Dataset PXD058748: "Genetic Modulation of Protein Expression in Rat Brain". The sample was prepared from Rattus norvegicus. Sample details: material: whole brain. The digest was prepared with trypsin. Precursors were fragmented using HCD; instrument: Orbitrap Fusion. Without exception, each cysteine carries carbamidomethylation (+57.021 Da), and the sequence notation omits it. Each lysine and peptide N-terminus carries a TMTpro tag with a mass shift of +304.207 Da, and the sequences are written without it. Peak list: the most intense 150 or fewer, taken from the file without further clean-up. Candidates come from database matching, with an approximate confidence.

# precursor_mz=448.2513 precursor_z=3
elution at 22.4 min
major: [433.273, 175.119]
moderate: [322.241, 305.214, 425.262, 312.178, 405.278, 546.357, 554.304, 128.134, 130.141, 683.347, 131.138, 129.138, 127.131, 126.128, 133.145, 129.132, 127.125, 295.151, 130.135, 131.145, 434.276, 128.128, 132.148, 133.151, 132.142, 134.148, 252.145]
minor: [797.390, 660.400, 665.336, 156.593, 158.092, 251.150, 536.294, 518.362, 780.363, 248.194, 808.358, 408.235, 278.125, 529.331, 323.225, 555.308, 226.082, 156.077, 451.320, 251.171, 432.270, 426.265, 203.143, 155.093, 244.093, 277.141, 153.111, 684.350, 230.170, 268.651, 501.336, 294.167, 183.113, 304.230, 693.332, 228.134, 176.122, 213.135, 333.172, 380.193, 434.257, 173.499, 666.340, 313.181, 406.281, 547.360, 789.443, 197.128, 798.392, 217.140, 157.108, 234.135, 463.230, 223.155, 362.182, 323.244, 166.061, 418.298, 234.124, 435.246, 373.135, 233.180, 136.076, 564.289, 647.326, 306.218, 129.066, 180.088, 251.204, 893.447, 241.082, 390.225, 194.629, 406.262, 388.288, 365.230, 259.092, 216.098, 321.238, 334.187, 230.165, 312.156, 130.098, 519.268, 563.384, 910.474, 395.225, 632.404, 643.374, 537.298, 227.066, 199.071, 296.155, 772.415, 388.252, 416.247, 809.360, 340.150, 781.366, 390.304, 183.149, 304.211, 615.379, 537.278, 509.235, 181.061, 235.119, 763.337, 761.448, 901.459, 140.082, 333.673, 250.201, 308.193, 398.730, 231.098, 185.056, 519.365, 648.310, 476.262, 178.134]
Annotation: 175.119 y1 +R, 312.178 y2 +H, 156.593 y2 2+, 425.262 y3 +L, 213.135 y3 2+, 554.304 y4 +E, 683.347 y5 +E, 797.390 y6 +N, 910.474 y7 +L, 433.273 b1 +Q, 546.357 b2 +L, 660.400 b3 +N, 789.443 b4 +E, 157.108 y1-H2O, 158.092 y1-NH3, 294.167 y2-H2O, 295.151 y2-NH3, 408.235 y3-NH3, 536.294 y4-H2O, 537.278 y4-NH3, 268.651 y4-H2O 2+, 665.336 y5-H2O, 333.172 y5-H2O 2+, 780.363 y6-NH3, 893.447 y7-NH3, 529.331 b2-NH3, 643.374 b3-NH3, 772.415 b4-NH3, 901.459 b5-NH3, 405.278 a1, 518.362 a2, 632.404 a3, 761.448 a4, 216.098 internal NE-CO, 223.155 internal LH-CO, 226.082 internal NE-H2O, 228.134 internal LN, 231.098 internal EE-CO, 241.082 internal EE-H2O, 244.093 internal NE, 251.150 internal LH, 259.092 internal EE, 362.182 internal ELH-H2O, 373.135 internal NEE, 380.193 internal ELH, 509.235 internal EELH, 305.214 whole tag, 126.128 tag reporter, 127.125 tag reporter, 127.131 tag reporter, 128.128 tag reporter, 128.134 tag reporter, 129.132 tag reporter, 129.138 tag reporter, 130.135 tag reporter, 130.141 tag reporter, 131.138 tag reporter, 131.145 tag reporter, 132.142 tag reporter, 132.148 tag reporter, 133.145 tag reporter, 133.151 tag reporter, 134.148 tag reporter, 176.122 y1 isotope, 296.155 y2-NH3 isotope, 306.218 whole tag isotope, 313.181 y2 isotope, 333.673 y5-H2O 2+ isotope, 406.281 a1 isotope, 426.265 y3 isotope, 434.276 b1 isotope, 519.365 a2 isotope, 537.298 y4-H2O isotope, 547.360 b2 isotope, 555.308 y4 isotope, 666.340 y5-H2O isotope, 684.350 y5 isotope, 781.366 y6-NH3 isotope, 798.392 y6 isotope
Proposed peptide: QLNEELHR
Confidence: 0.99
Modifications: only the fixed ones | Calculated mass: 1341.7326 Da | Share of listed intensity explained: 79% | Backbone bonds with an ion: 7 of 7 | Observed mass: 1341.732 Da